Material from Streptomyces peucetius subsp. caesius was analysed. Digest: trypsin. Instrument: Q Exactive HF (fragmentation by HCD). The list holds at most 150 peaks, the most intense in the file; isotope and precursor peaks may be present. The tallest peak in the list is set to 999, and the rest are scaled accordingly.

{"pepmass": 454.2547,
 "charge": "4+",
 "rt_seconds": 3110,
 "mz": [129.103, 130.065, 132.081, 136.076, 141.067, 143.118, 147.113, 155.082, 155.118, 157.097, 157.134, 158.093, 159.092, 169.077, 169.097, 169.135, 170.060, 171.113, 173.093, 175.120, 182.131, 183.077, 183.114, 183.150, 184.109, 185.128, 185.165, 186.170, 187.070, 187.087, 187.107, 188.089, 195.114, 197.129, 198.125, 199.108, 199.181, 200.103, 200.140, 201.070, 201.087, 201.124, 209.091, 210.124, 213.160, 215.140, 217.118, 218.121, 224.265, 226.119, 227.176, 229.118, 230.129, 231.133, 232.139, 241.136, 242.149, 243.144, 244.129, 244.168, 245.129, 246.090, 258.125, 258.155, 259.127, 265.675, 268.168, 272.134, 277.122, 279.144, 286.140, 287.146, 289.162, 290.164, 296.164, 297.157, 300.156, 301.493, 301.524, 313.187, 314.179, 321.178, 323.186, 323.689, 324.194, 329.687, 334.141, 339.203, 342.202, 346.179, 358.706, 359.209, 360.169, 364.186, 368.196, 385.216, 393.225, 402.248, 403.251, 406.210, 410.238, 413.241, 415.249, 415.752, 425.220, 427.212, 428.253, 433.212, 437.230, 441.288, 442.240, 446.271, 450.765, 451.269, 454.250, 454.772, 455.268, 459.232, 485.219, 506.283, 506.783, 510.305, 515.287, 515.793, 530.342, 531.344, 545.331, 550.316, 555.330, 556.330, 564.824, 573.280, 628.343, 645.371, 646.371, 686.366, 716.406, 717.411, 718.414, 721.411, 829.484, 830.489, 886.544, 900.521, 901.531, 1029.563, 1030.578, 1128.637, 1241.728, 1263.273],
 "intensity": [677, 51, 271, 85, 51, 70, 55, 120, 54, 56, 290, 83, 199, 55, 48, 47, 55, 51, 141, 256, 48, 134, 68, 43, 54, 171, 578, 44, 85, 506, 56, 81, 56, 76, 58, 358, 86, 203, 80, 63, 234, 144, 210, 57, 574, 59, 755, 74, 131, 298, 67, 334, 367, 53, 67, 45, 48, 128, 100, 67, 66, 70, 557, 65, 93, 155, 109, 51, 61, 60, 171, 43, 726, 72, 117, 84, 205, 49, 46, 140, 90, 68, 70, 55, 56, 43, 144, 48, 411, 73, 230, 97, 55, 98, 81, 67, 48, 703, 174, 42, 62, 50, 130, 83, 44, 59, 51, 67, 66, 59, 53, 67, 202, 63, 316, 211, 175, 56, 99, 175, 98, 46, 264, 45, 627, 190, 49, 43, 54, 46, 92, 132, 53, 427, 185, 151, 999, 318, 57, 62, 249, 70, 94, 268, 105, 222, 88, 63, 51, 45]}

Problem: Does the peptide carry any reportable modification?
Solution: None.

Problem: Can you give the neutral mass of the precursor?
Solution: That works out to 1812.990 Da: (m/z − 1.00728) × 4.

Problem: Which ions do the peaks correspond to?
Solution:
175.120 → y1
232.139 → y2
289.162 → y3
402.248 → y4
530.342 → y5
265.675 → y5^2
645.371 → y6
323.186 → y6^2
716.406 → y7
358.706 → y7^2
829.484 → y8
415.249 → y8^2
900.521 → y9
450.765 → y9^2
1029.563 → y10
515.287 → y10^2
1128.637 → y11
564.824 → y11^2
1241.728 → y12
246.090 → b2
573.280 → b5
686.366 → b6
393.225 → b7^2
158.093 → y1-17
272.134 → y3-17
385.216 → y4-17
628.343 → y6-17
314.179 → y6-18^2
506.283 → y10-18^2
427.212 → b4-18
300.156 → int(VEA)
313.187 → int(AQL)
324.194 → int(LVE-18)
342.202 → int(LVE)
413.241 → int(LVEA)
428.253 → int(IADK)
442.240 → int(NKAQ)
290.164 → y3 M+1
323.689 → y6^2 M+1
359.209 → y7^2 M+1
403.251 → y4 M+1
415.752 → y8^2 M+1
451.269 → y9^2 M+1
506.783 → y10-18^2 M+1
515.793 → y10^2 M+1
531.344 → y5 M+1
646.371 → y6 M+1
717.411 → y7 M+1
718.414 → y7 M+2
830.489 → y8 M+1
901.531 → y9 M+1

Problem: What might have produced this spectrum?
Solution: MNKAQLVEAIADKLGGR - near certain

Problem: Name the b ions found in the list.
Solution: b2, b5, b6 and b7.

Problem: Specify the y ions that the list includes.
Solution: y1, y2, y3, y4, y5, y6, y7, y8, y9, y10, y11 and y12.